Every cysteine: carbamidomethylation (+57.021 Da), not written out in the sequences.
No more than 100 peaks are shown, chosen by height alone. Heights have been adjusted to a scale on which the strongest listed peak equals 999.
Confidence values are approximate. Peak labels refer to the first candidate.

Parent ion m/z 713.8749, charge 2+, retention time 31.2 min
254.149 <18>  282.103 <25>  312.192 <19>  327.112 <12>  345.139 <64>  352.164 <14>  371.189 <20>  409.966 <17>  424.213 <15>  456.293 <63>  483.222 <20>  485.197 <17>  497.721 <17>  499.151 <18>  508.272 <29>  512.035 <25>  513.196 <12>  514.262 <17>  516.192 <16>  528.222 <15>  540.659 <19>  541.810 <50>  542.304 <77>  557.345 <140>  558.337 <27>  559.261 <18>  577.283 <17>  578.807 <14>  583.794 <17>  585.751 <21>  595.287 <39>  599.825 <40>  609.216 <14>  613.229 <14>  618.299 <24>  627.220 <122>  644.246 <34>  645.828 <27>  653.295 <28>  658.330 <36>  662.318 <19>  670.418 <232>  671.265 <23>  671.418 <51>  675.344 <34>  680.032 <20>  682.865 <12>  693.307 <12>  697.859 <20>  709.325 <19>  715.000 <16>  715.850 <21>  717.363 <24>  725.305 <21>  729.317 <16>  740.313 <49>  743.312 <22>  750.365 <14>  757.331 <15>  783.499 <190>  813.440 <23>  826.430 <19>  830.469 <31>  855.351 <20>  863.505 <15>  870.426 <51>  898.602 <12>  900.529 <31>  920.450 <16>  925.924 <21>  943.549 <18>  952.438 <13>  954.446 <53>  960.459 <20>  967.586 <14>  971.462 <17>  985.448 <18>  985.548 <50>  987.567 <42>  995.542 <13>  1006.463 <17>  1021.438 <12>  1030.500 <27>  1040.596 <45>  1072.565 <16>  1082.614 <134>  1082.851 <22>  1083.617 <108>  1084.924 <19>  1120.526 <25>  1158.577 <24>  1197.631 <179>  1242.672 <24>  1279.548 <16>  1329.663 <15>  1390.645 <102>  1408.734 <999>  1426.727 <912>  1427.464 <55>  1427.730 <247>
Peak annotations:
312.192 → internal-ITP
345.139 → b3
456.293 → y4
541.810 → y10^2
557.345 → y5
627.220 → b6-17
644.246 → b6
670.418 → y6
671.418 → y6 isotope
740.313 → b7-17
757.331 → b7
783.499 → y7
870.426 → b8
954.446 → b9-17
971.462 → b9
985.548 → y9
1082.614 → y10
1083.617 → y10 isotope
1197.631 → y11
Peptide: QTDPSDLITPLAR - 99%
Formula: C61H103N17O22
Theoretical neutral mass: 1425.7464 Da
Precursor error: -7.8 ppm
Explained intensity: 29%
Cleavages seen: 7 of 12
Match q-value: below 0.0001
Protein's organism: Periconia digitata
Residues whose order the peaks leave open: Q1-T2, S5-D6, P10-R13

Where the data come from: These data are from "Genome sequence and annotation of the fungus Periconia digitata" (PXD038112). Sample organism: Periconia digitata. Proteomic data were generated to support genome annotation of the fungus Periconia digitata, grown in several liquid media. Mycelium proteins were extracted sequentially with different buffers and analysed by LC-MS/MS. The sample: strain: Y3 (CNCM I-4278); material: mycelium. The sample was digested using trypsin. What were the spectra measured on? timsTOF Pro.